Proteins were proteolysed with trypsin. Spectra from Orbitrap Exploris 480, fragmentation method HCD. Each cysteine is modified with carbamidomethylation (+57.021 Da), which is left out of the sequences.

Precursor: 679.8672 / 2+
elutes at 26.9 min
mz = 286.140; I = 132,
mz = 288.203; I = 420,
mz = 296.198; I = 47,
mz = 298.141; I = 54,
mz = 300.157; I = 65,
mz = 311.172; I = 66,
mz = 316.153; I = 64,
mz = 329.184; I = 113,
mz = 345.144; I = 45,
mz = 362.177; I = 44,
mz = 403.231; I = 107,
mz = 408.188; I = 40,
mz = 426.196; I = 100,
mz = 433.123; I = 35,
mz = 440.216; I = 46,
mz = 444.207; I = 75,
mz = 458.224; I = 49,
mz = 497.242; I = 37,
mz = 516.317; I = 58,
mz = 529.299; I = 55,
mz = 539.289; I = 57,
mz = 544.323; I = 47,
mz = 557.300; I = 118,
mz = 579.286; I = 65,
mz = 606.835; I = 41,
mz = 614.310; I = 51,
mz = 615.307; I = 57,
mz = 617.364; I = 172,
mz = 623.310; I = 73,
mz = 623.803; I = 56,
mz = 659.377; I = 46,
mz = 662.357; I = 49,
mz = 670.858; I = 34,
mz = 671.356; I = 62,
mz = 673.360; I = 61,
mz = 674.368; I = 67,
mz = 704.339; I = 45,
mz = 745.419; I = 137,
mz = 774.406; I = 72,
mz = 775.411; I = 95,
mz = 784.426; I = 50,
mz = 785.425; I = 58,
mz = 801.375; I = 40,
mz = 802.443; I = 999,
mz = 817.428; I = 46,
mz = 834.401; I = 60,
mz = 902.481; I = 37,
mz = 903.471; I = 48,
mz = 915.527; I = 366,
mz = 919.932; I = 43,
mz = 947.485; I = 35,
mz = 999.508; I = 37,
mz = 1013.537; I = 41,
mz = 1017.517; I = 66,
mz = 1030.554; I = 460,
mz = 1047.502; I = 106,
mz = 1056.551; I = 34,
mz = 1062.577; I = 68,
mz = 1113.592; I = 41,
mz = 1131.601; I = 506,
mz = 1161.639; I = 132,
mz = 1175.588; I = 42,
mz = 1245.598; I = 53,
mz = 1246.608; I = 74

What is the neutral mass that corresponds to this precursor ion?
1357.720 Da, found by subtracting 1.00728 from the m/z and multiplying the difference by 2.

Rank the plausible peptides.
GAVTDLGQTLDLR (99%)

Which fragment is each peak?
y7+ at 802.443; y10+ at 1131.601; y9+ at 1030.554; y2+ at 288.203; y8+ at 915.527; y5+ at 617.364; y6+ at 745.419; b6+ at 557.300; b4+ at 329.184; y3+ at 403.231; b5-H2O+ at 426.196; b5+ at 444.207; b4-H2O+ at 311.172; int. VTD at 316.153; precursor-NH3++ at 671.356; y4+ at 516.317; y7-NH3+ at 785.425; b6-H2O+ at 539.289; a6+ at 529.299; int. VTD-H2O at 298.141; b7+ at 614.310; y7-H2O+ at 784.426; int. QTLD at 458.224; y9-NH3+ at 1013.537; y11-H2O++ at 606.835; y10-H2O+ at 1113.592; precursor-H2O++ at 670.858
Apparently also in the isolation window: VADLFNEPMNQTEQQLR/3 at m/z 678.33, with b3+ at 286.140; y4+ at 544.323; y5+ at 673.360; y6+ at 774.406